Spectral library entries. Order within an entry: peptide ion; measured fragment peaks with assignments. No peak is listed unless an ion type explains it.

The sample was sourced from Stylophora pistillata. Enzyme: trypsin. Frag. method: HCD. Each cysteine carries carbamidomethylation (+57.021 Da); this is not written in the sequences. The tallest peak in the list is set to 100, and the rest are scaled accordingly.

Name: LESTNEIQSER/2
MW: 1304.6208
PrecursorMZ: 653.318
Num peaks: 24
175.119 14 y1
189.086 3 int(ST)
215.139 56 a2
243.133 39 b2
244.091 2 int(NE)
304.159 3 y2
312.152 7 b3-H2O
330.165 8 b3
391.195 19 y3
413.201 2 b4-H2O
501.238 3 y4-H2O
519.251 26 y4
528.228 3 b5-NH3
632.335 31 y5
644.314 9 p-H2O(2+)
761.380 21 y6
858.400 3 y7-NH3
875.419 29 y7
976.464 23 y8
1045.484 7 y9-H2O
1046.474 3 y9-NH3
1063.500 100 y9
1174.526 4 y10-H2O
1192.548 14 y10
Assignment confidence: firm, 99%

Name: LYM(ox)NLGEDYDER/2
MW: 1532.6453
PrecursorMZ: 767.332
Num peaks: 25
136.076 45 immonium Y
175.119 21 y1
217.082 6 int(ED-CO)
227.066 6 int(ED-H2O)
245.077 10 int(ED)
249.160 27 a2
262.086 19 int(M(ox)N)
277.155 14 b2
304.161 42 y2
311.107 8 int(YM(ox))
375.169 12 int(M(ox)NL)
419.190 5 y3
424.191 10 b3
425.151 6 int(YM(ox)N)
521.211 8 b4-NH3
538.232 9 b4
582.252 18 y4
697.278 14 y5
826.317 14 y6
883.343 100 y7
996.431 19 y8
1093.446 6 y9-NH3
1110.471 40 y9
1193.506 14 y10-CH4SO
1257.499 10 y10
Assignment confidence: firm, 99%

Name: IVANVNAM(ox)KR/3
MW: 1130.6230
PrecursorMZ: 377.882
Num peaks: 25
158.092 9 y1-NH3
175.119 31 y1
185.165 100 a2
213.160 20 b2
285.155 20 int(VAN)
318.167 3 y5(2+)
335.704 4 y6-CH4SO(2+)
367.702 20 y6(2+)
392.725 9 y7-CH4SO(2+)
416.213 9 y7-NH3(2+)
424.726 23 y7(2+)
428.244 22 y8-CH4SO(2+)
450.252 4 y3
451.730 10 y8-NH3(2+)
457.287 9 y4-CH4SO
460.242 56 y8(2+)
509.775 21 y9(2+)
521.289 15 y4
618.308 10 y5-NH3
635.331 53 y5
670.399 16 y6-CH4SO
734.395 22 y6
784.439 9 y7-CH4SO
831.408 5 y7-NH3
848.443 12 y7
Assignment confidence: firm, 99%

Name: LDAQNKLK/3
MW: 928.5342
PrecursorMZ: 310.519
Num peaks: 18
129.102 100 y1-H2O
130.087 50 y1-NH3
147.113 70 y1
201.124 20 a2
229.119 8 b2
260.197 27 y2
307.187 30 y5-NH3(2+)
315.701 7 y5(2+)
351.219 50 y6(2+)
356.227 9 int(NKL)
388.292 7 y3
400.218 26 y7-NH3(2+)
408.733 82 y7(2+)
485.311 7 y4-NH3
502.335 63 y4
613.365 52 y5-NH3
630.397 39 y5
670.352 10 b6
Assignment confidence: firm, 99%

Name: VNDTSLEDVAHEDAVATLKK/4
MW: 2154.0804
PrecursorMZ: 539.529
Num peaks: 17
129.102 100 y1-H2O
130.086 16 y1-NH3
147.113 30 y1
186.123 5 a2
214.118 10 b2
275.207 5 y2
556.311 11 y10(2+)
560.375 15 y5
641.360 10 y12(2+)
698.875 23 y13(2+)
754.391 9 y14-H2O(2+)
754.897 10 y14-H2O(2+)+i
763.395 32 y14(2+)
819.934 14 y15(2+)
863.453 30 y16(2+)
974.543 8 y9
1111.618 5 y10
Assignment confidence: firm, 99%

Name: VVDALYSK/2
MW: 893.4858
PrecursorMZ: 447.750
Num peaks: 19
129.102 39 y1-H2O
130.087 3 y1-NH3
136.076 12 immonium Y
147.113 21 y1
171.149 100 a2
187.071 5 int(DA)
199.144 17 b2
216.134 4 y2-H2O
234.145 22 y2
286.141 4 int(VDA)
300.154 26 int(DAL)
314.170 4 b3
397.208 30 y3
463.220 4 int(DALY)
510.294 12 y4
581.328 20 y5
679.332 4 y6-NH3
696.355 80 y6
795.427 20 y7
Assignment confidence: firm, 99%